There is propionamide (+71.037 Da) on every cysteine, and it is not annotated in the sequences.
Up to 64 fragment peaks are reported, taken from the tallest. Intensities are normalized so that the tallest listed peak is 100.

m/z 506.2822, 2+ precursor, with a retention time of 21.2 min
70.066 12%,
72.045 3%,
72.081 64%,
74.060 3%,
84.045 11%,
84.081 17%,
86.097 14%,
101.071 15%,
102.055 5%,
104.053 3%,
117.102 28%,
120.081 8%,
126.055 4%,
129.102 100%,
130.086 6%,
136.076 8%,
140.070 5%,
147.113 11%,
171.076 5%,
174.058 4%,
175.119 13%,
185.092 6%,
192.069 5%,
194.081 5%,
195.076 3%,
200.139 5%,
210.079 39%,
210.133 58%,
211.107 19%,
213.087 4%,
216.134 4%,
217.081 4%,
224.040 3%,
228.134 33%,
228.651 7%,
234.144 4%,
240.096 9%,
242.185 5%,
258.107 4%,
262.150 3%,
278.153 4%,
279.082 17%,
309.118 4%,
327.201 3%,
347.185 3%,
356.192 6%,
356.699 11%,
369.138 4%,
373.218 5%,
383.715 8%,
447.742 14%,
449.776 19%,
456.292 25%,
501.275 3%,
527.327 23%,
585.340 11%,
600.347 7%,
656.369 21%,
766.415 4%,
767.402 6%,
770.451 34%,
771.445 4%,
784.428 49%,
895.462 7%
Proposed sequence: VQQEAPALR [high, 99%]
Modified residues: none
Chemical formula: C43H74N14O14
Precursor error: -1.0 ppm
Bonds covered: 5 of 8
Residues whose order the peaks leave open: V1-Q2, P6-L8
Identified fragments:
70.066 → Imm-P
72.081 → Imm-V
84.045 → Imm-E-H2O
86.097 → Imm-L/I
101.071 → Imm-Q
102.055 → Imm-E
175.119 → y1
200.139 → a2
211.107 → b2-NH3
228.134 → b2
228.651 → y4++
356.192 → b3
383.715 → y7-H2O++
447.742 → y8-H2O++
456.292 → y4
527.327 → y5
656.369 → y6
766.415 → y7-H2O
767.402 → y7-NH3
784.428 → y7
895.462 → y8-NH3
Likely interfering peptide: IKGLVQPTR (2+), giving b2 242.185, y3 373.218, y4 501.275, y5 600.347, y7 770.451

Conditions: organism=Mus musculus. Sample details: strain: NIH-3T3; material: fibroblast cells; treatment: retroviral transduction of ARHGAP36-LAP; time: 24 hours after transduction; medium: DMEM with 10% calf serum; extract: LAP tandem affinity purification (anti-GFP and S-protein beads), on-bead digest. Digested with trypsin.